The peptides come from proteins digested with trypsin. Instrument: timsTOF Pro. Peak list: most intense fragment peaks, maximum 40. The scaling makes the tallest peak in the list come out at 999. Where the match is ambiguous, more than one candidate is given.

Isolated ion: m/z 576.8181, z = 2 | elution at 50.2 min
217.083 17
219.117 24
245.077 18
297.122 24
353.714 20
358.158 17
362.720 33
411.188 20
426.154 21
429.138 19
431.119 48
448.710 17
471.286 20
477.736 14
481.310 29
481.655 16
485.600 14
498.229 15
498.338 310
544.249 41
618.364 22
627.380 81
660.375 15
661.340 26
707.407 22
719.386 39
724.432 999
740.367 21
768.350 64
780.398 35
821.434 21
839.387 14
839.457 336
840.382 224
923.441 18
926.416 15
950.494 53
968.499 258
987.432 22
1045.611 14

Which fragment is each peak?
[(498.338, "y4"), (627.380, "y5 +E"), (724.432, "y6 +P"), (362.720, "y6^2"), (839.457, "y7 +D"), (968.499, "y8 +E"), (481.310, "y4-NH3"), (707.407, "y6-NH3"), (353.714, "y6-H2O^2"), (950.494, "y8-H2O"), (411.188, "b4-H2O"), (217.083, "int ED-CO"), (245.077, "int ED"), (358.158, "int LED")]

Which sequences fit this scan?
1. ALEDPEPLLR (firm, 99%)

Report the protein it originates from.
TRPM8 channel-associated factor 2 (TCAF2, A6QLU7), residues 679 to 688.

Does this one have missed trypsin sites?
It has none.

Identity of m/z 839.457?
That peak, m/z 839.457, is y7: the last 7 residues (DPEPLLR), charge 1+.

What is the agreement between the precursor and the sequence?
The computed m/z is 576.8166; the error is therefore +2.6 ppm.